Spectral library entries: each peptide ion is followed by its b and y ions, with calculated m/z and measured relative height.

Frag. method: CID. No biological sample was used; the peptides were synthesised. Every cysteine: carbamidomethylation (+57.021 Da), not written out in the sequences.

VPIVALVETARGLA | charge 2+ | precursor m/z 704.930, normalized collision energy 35
260.160 2 y3+
310.213 5 b3+
409.281 4 b4+
416.262 10 y4+
480.318 7 b5+
487.299 8 y5+
575.353 44 b11++
588.346 9 y6+
593.402 11 b6+
603.864 100 b12++
655.396 1 y13++
660.406 84 b13++
692.471 10 b7+
717.389 12 y7+
816.457 11 y8+
821.513 8 b8+
922.561 6 b9+
929.541 9 y9+
993.598 4 b10+
1000.579 7 y10+
1099.647 3 y11+
1149.699 16 b11+
1206.720 26 b12+
1212.731 2 y12+

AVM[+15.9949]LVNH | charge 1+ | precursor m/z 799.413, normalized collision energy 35
270.120 50 y2+
318.148 45 b3+
369.188 17 y3+
431.232 85 b4+
482.272 23 y4+
530.301 100 b5+
629.308 52 y5+
644.344 42 b6+

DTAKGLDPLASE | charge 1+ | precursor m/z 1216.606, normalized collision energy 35
416.214 1 b4+
473.235 2 b5+
516.266 14 y5+
586.320 13 b6+
631.293 2 y6+
701.346 100 b7+
801.399 3 y8+
911.483 15 b9+
929.494 13 y9+
982.520 28 b10+
1000.531 6 y10+
1069.552 19 b11+
1101.579 19 y11+

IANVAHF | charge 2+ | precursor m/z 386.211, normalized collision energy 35
166.086 9 y1+
185.128 37 b2+
294.150 3 y5++
299.171 9 b3+
303.145 9 y2+
303.672 2 b6++
329.669 10 y6++
374.182 25 y3+
398.240 8 b4+
469.277 2 b5+
473.251 13 y4+
587.294 100 y5+
606.336 7 b6+
658.331 22 y6+

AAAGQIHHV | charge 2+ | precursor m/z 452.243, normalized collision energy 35
143.081 6 b2+
214.119 5 b3+
255.145 10 y2+
271.140 2 b4+
317.177 2 y5++
345.688 10 y6++
381.206 100 y7++
392.204 16 y3+
393.704 17 b8++
399.199 8 b5+
416.725 23 y8++
505.288 15 y4+
512.283 4 b6+
633.347 5 y5+
649.342 6 b7+
690.368 24 y6+
761.405 23 y7+
786.401 2 b8+

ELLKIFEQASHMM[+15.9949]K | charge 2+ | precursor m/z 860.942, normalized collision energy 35
243.134 3 b2+
294.148 10 y2+
356.218 13 b3+
425.189 13 y3+
437.258 2 b7++
484.313 13 b4+
489.213 2 y8++
501.287 5 b8++
536.805 13 b9++
562.248 22 y4+
580.322 14 b10++
597.397 44 b5+
619.289 3 y10++
648.851 8 b11++
649.280 36 y5+
683.336 38 y11++
714.371 24 b12++
720.317 25 y6+
739.878 32 y12++
744.465 27 b6+
787.889 67 b13++
796.420 46 y13++
848.375 32 y7+
873.508 11 b7+
977.418 36 y8+
1001.567 11 b8+
1072.604 56 b9+
1124.486 100 y9+
1159.636 13 b10+
1237.570 54 y10+
1296.695 25 b11+
1365.665 11 y11+
1427.735 10 b12+
1478.749 2 y12+
1574.771 6 b13+

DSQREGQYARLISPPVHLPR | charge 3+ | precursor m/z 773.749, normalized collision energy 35
272.172 10 y2+
408.248 20 y7++
487.226 10 b4+
596.279 30 b10++
616.269 20 b5+
642.899 10 y11++
678.417 20 y12++
709.363 10 b12++
718.436 30 y6+
752.879 30 b13++
801.349 20 b7+
815.489 80 y7+
852.489 90 y15++
899.466 100 b16++
902.521 90 y8+
917.010 80 y16++
967.995 70 b17++
1015.605 50 y9+
1024.537 70 b18++
1128.689 40 y10+

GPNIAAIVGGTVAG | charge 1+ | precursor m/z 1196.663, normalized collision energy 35
453.246 2 b5+
524.283 4 b6+
560.304 2 y7+
637.367 15 b7+
673.388 4 y8+
736.435 28 b8+
793.457 11 b9+
850.478 15 b10+
951.526 24 b11+
1050.594 65 b12+
1121.631 100 b13+
1139.642 2 y13+

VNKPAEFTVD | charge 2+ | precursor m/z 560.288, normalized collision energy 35
214.119 16 b2+
233.113 28 y2+
255.655 1 b5++
334.161 10 y3+
342.214 43 b3+
393.711 2 b7++
439.266 5 b4+
444.235 30 b8++
453.732 7 y8++
481.229 59 y4+
493.769 80 b9++
510.303 41 b5+
610.272 15 y5+
639.346 68 b6+
681.309 15 y6+
778.362 100 y7+
786.414 48 b7+
887.462 70 b8+
906.457 38 y8+
986.531 9 b9+
1020.500 7 y9+